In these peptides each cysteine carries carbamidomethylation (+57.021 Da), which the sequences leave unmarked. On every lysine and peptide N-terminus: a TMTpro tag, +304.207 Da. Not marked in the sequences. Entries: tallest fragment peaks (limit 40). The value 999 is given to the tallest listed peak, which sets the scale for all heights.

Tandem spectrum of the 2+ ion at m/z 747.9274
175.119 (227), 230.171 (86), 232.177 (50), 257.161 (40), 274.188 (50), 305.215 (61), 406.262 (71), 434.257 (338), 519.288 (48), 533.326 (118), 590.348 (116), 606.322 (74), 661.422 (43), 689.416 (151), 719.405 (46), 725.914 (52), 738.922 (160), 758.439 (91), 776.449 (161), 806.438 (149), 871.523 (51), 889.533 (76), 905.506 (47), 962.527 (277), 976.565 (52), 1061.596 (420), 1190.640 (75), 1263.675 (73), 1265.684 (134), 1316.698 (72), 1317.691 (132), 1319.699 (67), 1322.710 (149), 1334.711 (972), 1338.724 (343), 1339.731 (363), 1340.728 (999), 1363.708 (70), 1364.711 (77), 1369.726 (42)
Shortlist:
  EVGVSISGSTVR: 99%
Calculated monoisotopic mass: 1493.8374 Da | Error: +1.9 ppm | Intensity explained: 43% | Cleavages seen: 9 of 11 | Protein match: Titin (Ttn, A2ASS6) | Precursor neutral mass: 1493.840 Da
Ion assignments:
* 1061.596 = y11
* 434.257 = b1
* 962.527 = y10
* 175.119 = y1
* 776.449 = b5
* 738.922 = parent-H2O^2
* 689.416 = b4
* 806.438 = y8
* 533.326 = b2
* 590.348 = b3
* 758.439 = b5-H2O
* 889.533 = b6
* 606.322 = y6
* 406.262 = a1
* 305.215 = whole tag
* 976.565 = b7
* 871.523 = b6-H2O
* 274.188 = y2
* 519.288 = y5
* 905.506 = y9
* 719.405 = y7
* 661.422 = a4
* 257.161 = y2-NH3

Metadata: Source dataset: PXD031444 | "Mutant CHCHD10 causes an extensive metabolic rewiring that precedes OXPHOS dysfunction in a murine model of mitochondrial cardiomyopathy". Source organism: Mus musculus. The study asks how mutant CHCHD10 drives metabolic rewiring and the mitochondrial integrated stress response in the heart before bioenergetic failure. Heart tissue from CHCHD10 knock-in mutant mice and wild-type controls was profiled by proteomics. Sample conditions: material: heart. Proteolysis was carried out with trypsin. Peptides were fragmented with HCD and the spectra were recorded on Orbitrap Fusion Lumos.